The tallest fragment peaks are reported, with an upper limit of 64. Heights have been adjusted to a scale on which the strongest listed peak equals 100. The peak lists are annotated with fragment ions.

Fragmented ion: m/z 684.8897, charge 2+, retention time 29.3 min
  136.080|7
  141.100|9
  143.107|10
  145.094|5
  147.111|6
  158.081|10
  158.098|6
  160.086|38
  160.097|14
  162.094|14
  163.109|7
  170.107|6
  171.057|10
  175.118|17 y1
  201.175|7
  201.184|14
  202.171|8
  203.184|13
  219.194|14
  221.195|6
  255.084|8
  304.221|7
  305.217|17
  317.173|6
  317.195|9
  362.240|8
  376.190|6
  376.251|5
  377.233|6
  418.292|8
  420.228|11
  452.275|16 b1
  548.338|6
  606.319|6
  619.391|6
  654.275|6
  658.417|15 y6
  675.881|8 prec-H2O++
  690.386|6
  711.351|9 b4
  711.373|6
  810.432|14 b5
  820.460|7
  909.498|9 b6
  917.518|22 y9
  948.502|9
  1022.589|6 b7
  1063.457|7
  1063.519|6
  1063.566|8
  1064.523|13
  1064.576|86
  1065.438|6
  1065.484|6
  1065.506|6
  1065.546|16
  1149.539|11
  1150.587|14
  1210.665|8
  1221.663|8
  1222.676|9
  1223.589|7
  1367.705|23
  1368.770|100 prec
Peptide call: [iTRAQ8plex]-FSGDVVLTAR
ID confidence: high, 90%
Could also be: n/a
Theoretical neutral mass: 1367.7716 Da; Mass error: -4.9 ppm; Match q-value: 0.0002; Residues the ladder does not order: S2-D4, T8-A9

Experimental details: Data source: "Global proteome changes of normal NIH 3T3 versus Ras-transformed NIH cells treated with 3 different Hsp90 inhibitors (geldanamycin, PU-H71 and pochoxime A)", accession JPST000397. Sample: Mus musculus. Sample details: material: cultured fibroblast cells; time: 24 h treatment; medium: DMEM with 10% fetal bovine serum; mixed in run: normal NIH-3T3 and Ras-transformed NIH-3T3 cells treated with vehicle (DMSO), geldanamycin, PU-H71 or pochoxime A. For digestion, trypsin was used. The measurements were made on TripleTOF 5600.